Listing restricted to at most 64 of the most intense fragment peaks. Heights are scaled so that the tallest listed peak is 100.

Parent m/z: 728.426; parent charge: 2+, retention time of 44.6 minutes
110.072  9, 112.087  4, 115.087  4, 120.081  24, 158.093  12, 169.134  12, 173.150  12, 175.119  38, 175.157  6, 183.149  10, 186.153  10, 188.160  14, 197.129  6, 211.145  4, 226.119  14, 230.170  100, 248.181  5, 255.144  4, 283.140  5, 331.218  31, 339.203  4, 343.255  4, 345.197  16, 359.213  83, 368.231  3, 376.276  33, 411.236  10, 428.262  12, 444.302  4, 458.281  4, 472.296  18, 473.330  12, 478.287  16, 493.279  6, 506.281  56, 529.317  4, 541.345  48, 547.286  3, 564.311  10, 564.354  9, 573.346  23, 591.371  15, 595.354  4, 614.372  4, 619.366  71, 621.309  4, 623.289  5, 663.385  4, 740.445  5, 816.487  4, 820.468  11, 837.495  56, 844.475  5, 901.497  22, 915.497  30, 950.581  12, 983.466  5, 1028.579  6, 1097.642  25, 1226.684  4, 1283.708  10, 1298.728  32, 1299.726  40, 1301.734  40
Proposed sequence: [TMT6plex]-EFIPQGPIAVR
Match probability: 99%
PTMs: a TMT 6/10/11-plex tag on the N-terminus | Molecular formula: C65[13C]4H111N16[15N]O17 | Calculated mass: 1454.8448 Da | Share of listed intensity explained: 58% | Bonds covered: 7 of 10 | Taxon: Danio rerio | Neutral mass: 1454.837 Da | Residues the ladder does not order: P7-V10
Annotation: 230.170 cleaved tag, 359.213 b1+, 619.366 b3+, 506.281 b2+, 837.495 y8+, 175.119 y1+, 331.218 a1+, 1097.642 y10+, 120.081 immonium F, 901.497 b6+, 478.287 a2+, 591.371 a3+, 226.119 PQ internal, 158.093 y1-NH3+, 950.581 y9+, 820.468 y8-NH3+, 564.311 PQGPIA internal, 183.149 IP-CO internal, 493.279 PQGPI internal, 844.475 b5+, 283.140 PQG internal, 740.445 y7+, 112.087 immonium R-NH3, 816.487 a5+, 595.354 y6-NH3+, 211.145 IP internal, 339.203 IPQ internal

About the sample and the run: The sample material stems from Danio rerio. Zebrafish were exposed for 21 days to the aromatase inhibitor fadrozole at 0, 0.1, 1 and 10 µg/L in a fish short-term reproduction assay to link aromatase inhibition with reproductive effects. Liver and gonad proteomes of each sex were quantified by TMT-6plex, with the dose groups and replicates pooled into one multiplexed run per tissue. Protein cleavage by trypsin. The instrument in this experiment was Q Exactive.